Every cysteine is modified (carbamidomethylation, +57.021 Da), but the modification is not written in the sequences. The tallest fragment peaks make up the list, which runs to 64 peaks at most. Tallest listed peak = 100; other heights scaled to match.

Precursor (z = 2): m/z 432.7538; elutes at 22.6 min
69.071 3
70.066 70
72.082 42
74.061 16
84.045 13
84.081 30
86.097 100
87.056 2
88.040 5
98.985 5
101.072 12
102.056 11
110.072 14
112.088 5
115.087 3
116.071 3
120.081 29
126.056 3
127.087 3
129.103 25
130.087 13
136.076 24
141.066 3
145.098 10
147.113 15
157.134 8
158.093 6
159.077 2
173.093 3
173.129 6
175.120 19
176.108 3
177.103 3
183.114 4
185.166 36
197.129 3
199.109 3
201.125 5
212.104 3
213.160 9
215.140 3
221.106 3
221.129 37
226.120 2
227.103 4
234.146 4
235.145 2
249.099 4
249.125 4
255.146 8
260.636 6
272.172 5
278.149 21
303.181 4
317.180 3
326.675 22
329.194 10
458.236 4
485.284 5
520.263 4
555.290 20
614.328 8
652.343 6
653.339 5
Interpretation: VLPPEGPR
Probability correct: 0.99
Close rivals: none found
Mods: none
Formula: C39H65N11O11
Backbone bonds with an ion: 6 of 7
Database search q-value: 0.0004
Source protein: Transferrin-like domain-containing protein (Tf, H0UWJ0)
Protein's organism: Cavia porcellus
Observed mass: 863.493 Da
Peak labels:
m/z 70.07: immonium P
m/z 72.08: immonium V
m/z 84.05: immonium E-H2O
m/z 86.10: immonium L/I
m/z 102.06: immonium E
m/z 112.09: immonium R-NH3
m/z 158.09: y1-NH3
m/z 175.12: y1
m/z 185.17: a2
m/z 199.11: int(PE-CO)
m/z 213.16: b2
m/z 221.11: y4-NH3^2+
m/z 227.10: int(PE)
m/z 255.15: y2-NH3
m/z 272.17: y2
m/z 278.15: y5^2+
m/z 326.68: y6^2+
m/z 329.19: y3
m/z 458.24: y4
m/z 555.29: y5
m/z 652.34: y6

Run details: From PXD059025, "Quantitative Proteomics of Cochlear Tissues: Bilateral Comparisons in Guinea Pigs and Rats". The study covers Rattus norvegicus and Cavia porcellus. Recorded for this sample: run type: fraction series; material: cochlea (whole tissue); health: healthy; extract: SDS-PAGE in-gel trypsin digest; fraction: gel slice 3. Proteins were cut into peptides with trypsin. Spectra were acquired by HCD fragmentation; the instrument was Q Exactive.